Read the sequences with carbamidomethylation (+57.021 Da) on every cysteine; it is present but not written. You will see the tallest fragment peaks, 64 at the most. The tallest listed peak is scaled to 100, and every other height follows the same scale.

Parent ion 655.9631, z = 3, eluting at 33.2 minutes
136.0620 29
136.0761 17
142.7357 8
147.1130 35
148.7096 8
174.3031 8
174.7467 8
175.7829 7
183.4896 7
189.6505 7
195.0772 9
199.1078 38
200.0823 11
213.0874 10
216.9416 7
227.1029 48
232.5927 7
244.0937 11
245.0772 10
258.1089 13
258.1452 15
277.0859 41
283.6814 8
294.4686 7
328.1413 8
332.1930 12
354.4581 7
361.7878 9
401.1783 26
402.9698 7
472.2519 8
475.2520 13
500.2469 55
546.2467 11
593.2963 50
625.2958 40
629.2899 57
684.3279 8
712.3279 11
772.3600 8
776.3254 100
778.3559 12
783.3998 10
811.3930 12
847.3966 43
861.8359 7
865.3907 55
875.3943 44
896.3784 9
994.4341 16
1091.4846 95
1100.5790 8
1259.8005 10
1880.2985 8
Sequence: REDVEM(+15.99)VPESSSEAQEK (99%)
Modifications: oxidation on M6
Formula: C78H128N22O35S
Matched intensity: 68%
Backbone bonds with an ion: 10 of 16
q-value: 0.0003
Residues whose order the peaks leave open: R1-D3, S11-E13, A14-E16
Peak identities:
  147.1130 y1
  199.1078 int(PE-CO)
  227.1029 int(PE)
  245.0772 int(ED)
  258.1089 int(QE)
  258.1452 y2-H2O
  277.0859 int(EM(+15.99))
  401.1783 b3
  472.2519 a4
  475.2520 y4
  500.2469 b4
  546.2467 y10 2+
  629.2899 b5
  712.3279 b6-CH4SO
  776.3254 b6
  778.3559 y7
  811.3930 b7-CH4SO
  847.3966 a7
  865.3907 y8
  875.3943 b7
  896.3784 y16-H2O 2+
  994.4341 y9
  1091.4846 y10

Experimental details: Protein digestion was performed with trypsin. Mass spectrometer: Q Exactive.